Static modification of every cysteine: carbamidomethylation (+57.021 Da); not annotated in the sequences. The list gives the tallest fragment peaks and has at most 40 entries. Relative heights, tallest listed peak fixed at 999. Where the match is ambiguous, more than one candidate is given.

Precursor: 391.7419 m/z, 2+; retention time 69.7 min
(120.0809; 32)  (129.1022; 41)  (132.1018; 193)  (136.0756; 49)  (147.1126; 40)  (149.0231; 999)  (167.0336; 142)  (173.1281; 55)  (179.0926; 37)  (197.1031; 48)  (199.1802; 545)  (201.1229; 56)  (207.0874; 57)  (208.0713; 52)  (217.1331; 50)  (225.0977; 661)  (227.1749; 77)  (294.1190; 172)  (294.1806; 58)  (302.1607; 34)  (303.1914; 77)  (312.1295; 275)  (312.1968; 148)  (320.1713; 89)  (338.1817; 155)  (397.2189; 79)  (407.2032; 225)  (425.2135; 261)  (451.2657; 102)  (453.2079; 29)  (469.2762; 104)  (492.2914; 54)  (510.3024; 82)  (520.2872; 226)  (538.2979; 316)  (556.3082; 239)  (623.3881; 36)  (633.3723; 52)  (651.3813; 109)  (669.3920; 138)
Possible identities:
- LLSHSLL 0.99
PTMs: none
Precursor mass error: -0.7 ppm
Intensity explained: 52%
Bonds covered: 6 of 6
Neutral mass: 781.469 Da
Peptide ends: one end was not made by the enzyme
Order taken from the database: none
Assignments: 132.1018 y1, 199.1802 a2, 217.1331 b4-H2O 2+, 227.1749 b2, 294.1190 SHS-H2O internal, 312.1295 SHS internal, 320.1713 LSH-H2O internal, 338.1817 LSH internal, 425.2135 LSHS internal, 451.2657 b4, 469.2762 y4, 510.3024 a5, 520.2872 b5-H2O, 538.2979 b5, 556.3082 y5, 623.3881 a6, 633.3723 b6-H2O, 651.3813 b6, 669.3920 y6

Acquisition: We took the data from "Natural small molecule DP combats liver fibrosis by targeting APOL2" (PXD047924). Sampled organism(s): Homo sapiens. The sample: strain: LX-2; material: hepatic stellate cells (live-cell labeling); comparison: 20 µM DP-PT probe versus 20 µM DP-PT probe plus 100 µM DP. Proteins were proteolysed with trypsin. The peptide ions were fragmented by HCD; the mass spectrometer was Q Exactive.